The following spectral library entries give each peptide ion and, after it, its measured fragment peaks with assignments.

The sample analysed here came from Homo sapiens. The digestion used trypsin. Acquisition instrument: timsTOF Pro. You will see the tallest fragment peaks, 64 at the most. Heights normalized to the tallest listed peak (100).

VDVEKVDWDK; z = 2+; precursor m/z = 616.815
(962.472, 100)
(509.767, 71) "y8^2+"
(919.458, 66) "y7"
(662.318, 63) "y5"
(790.409, 60) "y6"
(776.406, 58)
(567.280, 54) "y9^2+"
(905.453, 37)
(1018.521, 36) "y8"
(448.219, 36) "y3"
(535.264, 34)
(443.214, 24) "b4"
(563.248, 23) "y4"
(1133.541, 23) "y9"
(944.457, 19)
(645.312, 19)
(571.312, 19) "b5"
(686.331, 18)
(671.379, 17)
(1061.538, 17)
(607.813, 17) "prec-H2O^2+"
(987.449, 16)
(670.381, 14) "b6"
(262.143, 12) "y2"
(872.416, 12)
(785.403, 12) "b7"
(863.408, 11)
(1003.495, 9)
(314.170, 9) "b3"
(509.243, 9)
(464.225, 9)
(702.327, 9)
(451.224, 9) "y7-H2O^2+"
(393.191, 8)
(517.251, 8)
(778.402, 8)
(903.448, 8)
(535.289, 7)
(725.378, 7)
(450.654, 7)
(756.403, 7)
(906.440, 7)
(732.372, 7)
(744.299, 7)
(640.326, 7)
(785.435, 7)
(215.102, 7) "b2"
(971.490, 7) "b8"
(440.217, 7)
(773.340, 6)
(686.358, 6)
(340.145, 6)
(343.201, 6) "internal-KVD"
(598.317, 6)
(946.456, 6)
(284.158, 6)
(767.394, 6) "b7-H2O"
(773.365, 6)
(667.323, 6)
(901.451, 6) "y7-H2O"
(574.292, 6)
(628.285, 6)
(1016.549, 6)
(497.244, 6)
Chance of being right: 99%

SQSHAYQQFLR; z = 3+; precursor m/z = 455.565
(435.274, 100) "y3"
(563.331, 67) "y4"
(925.486, 66) "y7"
(546.303, 56) "y4-NH3"
(511.229, 51) "b5"
(674.364, 49) "y5-NH3"
(854.454, 45) "y6"
(837.429, 36) "y6-NH3"
(407.171, 35)
(657.339, 35)
(820.405, 34)
(674.289, 32) "b6"
(691.389, 32) "y5"
(908.454, 31) "y7-NH3"
(483.233, 28) "a5"
(750.355, 27)
(288.206, 26) "y2"
(691.322, 25)
(271.178, 25) "y2-NH3"
(802.345, 24) "b7"
(296.139, 24)
(459.204, 23)
(394.189, 22)
(523.227, 21)
(656.283, 21) "b6-H2O"
(318.123, 20)
(440.190, 20) "b4"
(623.299, 19)
(336.132, 19)
(570.230, 18)
(412.197, 15) "a4"
(630.821, 15) "y10-NH3^2+"
(225.104, 15)
(476.194, 15)
(622.293, 14)
(646.293, 14) "a6"
(448.191, 13)
(892.439, 13)
(436.284, 13)
(545.318, 12) "y4-H2O"
(819.418, 12)
(908.473, 12)
(477.229, 12)
(531.782, 12) "y8^2+"
(379.171, 12)
(547.315, 12)
(722.362, 11)
(365.193, 11)
(387.168, 11)
(665.337, 11)
(587.259, 11) "b10-NH3^2+"
(308.136, 11)
(395.169, 10)
(563.350, 10)
(387.147, 10)
(531.287, 10)
(573.318, 10)
(839.434, 10)
(693.335, 10)
(424.196, 10) "internal-QSHA"
(575.290, 10) "y9^2+"
(615.251, 10)
(549.767, 10)
(639.315, 10) "y10^2+"
Chance of being right: 99%

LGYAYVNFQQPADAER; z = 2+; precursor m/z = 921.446
(682.357, 100)
(658.316, 72) "y6"
(1084.499, 69)
(983.449, 60)
(284.161, 59)
(1327.577, 49)
(878.401, 43)
(910.398, 41)
(862.408, 39)
(1213.535, 31)
(932.432, 30)
(310.178, 29)
(914.426, 27) "y8"
(913.412, 24)
(672.310, 23)
(667.349, 21) "b6"
(405.181, 20)
(1175.542, 19) "y10"
(1061.507, 19) "y9"
(870.394, 18)
(640.337, 18)
(786.373, 18) "y7"
(657.356, 18)
(811.399, 18)
(543.262, 17) "y5-H2O"
(438.240, 17)
(1150.646, 17)
(911.431, 15) "b8-NH3"
(912.401, 15)
(926.416, 14)
(803.385, 14)
(901.378, 13)
(623.302, 12)
(397.243, 12)
(938.457, 12)
(853.920, 12)
(452.180, 11)
(334.177, 11) "b3"
(712.328, 11)
(901.352, 11)
(655.289, 10)
(518.260, 10)
(723.364, 10)
(568.279, 10) "b5"
(691.341, 10)
(553.231, 10)
(554.258, 10)
(405.208, 10) "b4"
(825.385, 9)
(869.901, 9)
(490.270, 9)
(316.136, 9)
(373.188, 9)
(762.352, 9)
(928.460, 9) "b8"
(777.384, 8)
(905.403, 8)
(527.245, 8)
(747.330, 7)
(1184.576, 7) "b10"
(1440.660, 7)
(793.391, 7)
(544.239, 7) "y5-NH3"
(773.352, 7)
Chance of being right: 99%

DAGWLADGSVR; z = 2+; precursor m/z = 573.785
(717.390, 100) "y7"
(604.306, 82) "y6"
(533.269, 30) "y5"
(660.367, 25)
(870.506, 23)
(418.244, 15) "y4"
(435.758, 14)
(470.274, 13)
(960.490, 12) "y9"
(609.325, 12)
(402.179, 12) "a4"
(903.472, 11) "y8"
(650.365, 10)
(748.342, 10)
(543.257, 10) "b5"
(692.369, 9)
(531.781, 9)
(430.176, 8) "b4"
(525.293, 8)
(722.405, 8)
(515.264, 7) "y5-H2O"
(948.460, 7)
(341.147, 7)
(494.262, 6)
(871.496, 6)
(773.450, 6)
(850.472, 6)
(833.451, 5)
(313.114, 5)
(815.393, 5)
(428.182, 5)
(700.361, 5) "y7-NH3"
(544.270, 5)
(475.270, 5)
(965.493, 5)
(317.146, 4)
(623.378, 4)
(538.287, 4)
(515.289, 4)
(499.659, 4)
(443.739, 4)
(555.786, 4)
(641.290, 4)
(960.458, 4)
(445.256, 4)
(634.370, 4)
(474.311, 4)
(523.762, 4)
(244.109, 4) "internal-GW"
(525.249, 4) "b5-H2O"
(301.120, 4)
(962.484, 3)
(311.174, 3)
(299.155, 3)
(416.302, 3)
(501.287, 3)
(872.512, 3)
(295.142, 3)
(312.156, 3)
(515.620, 3)
(460.271, 3)
(475.753, 3)
(591.309, 3)
(259.118, 3)
Chance of being right: 99%